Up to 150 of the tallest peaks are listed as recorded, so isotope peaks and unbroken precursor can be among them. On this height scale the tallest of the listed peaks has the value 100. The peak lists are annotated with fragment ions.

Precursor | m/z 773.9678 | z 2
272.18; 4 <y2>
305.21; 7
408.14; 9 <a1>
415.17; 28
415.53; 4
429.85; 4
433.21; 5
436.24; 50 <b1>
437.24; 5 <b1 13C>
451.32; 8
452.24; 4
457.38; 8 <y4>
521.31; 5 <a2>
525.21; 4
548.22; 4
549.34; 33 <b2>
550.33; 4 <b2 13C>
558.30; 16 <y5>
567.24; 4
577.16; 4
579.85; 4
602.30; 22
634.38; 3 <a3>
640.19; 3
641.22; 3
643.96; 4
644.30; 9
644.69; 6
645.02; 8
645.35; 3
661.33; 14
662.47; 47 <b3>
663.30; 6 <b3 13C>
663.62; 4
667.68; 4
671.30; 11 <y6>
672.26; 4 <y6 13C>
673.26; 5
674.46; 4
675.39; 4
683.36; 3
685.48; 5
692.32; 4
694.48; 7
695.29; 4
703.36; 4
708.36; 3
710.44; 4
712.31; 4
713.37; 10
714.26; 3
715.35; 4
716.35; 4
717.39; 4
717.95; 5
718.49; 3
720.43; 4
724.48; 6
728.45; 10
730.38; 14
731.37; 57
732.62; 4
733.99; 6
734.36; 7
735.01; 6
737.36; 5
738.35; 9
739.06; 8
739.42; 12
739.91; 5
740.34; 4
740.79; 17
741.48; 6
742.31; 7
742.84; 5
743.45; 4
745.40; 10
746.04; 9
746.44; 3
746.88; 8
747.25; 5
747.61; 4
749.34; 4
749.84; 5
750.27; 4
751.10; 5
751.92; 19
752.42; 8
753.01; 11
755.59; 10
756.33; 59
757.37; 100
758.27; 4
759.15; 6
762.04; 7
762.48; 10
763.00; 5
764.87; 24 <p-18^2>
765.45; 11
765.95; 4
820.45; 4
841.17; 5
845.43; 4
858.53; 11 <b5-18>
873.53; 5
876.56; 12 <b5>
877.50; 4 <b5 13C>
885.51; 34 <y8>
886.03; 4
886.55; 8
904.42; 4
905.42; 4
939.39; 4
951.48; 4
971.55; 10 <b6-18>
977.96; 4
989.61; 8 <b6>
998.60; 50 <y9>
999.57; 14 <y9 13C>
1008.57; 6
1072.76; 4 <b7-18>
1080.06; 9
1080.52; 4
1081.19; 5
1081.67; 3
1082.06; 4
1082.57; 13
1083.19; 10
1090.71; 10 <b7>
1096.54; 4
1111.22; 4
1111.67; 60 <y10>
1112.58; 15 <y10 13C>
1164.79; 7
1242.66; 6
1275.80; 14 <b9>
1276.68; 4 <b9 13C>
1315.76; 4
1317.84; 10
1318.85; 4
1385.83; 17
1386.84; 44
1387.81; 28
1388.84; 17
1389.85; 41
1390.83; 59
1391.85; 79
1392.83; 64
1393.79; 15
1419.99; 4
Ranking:
  (+304.21)-MILLTLTGQPR - 0.99
PTMs: a TMTpro tag on the N-terminus | Monoisotopic mass: 1545.9237 Da | Precursor mass error: -1.7 ppm | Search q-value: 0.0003 | Source protein: NADH-ubiquinone oxidoreductase chain 5 (MT-ND5, P03915) | Residues: 426-436 | Organism: Homo sapiens | Measured neutral mass: 1545.921 Da | Order not shown by the fragments: L4-T5, G8-Q9, P10-R11

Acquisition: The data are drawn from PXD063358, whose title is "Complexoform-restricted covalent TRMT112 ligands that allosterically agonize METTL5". Taxonomy: Homo sapiens. The sample: strain: Ramos; material: cells; extract: streptavidin enrichment of probe-labelled proteins (protein-directed ABPP); method: TMT multiplex, MS3, Orbitrap; multiplexed conditions: DMSO or competitors FWG-1A, FWG-1B, FWG-2A, FWG-2B (50 µM, 3 h) followed by alkyne probes FWG-3A, FWG-3B, FWG-4A, FWG-4B (10 µM, 1 h); fraction: 03. Proteolytic enzyme: trypsin. Fragmentation was carried out by CID. Fragment tolerance: 0.5 m/z.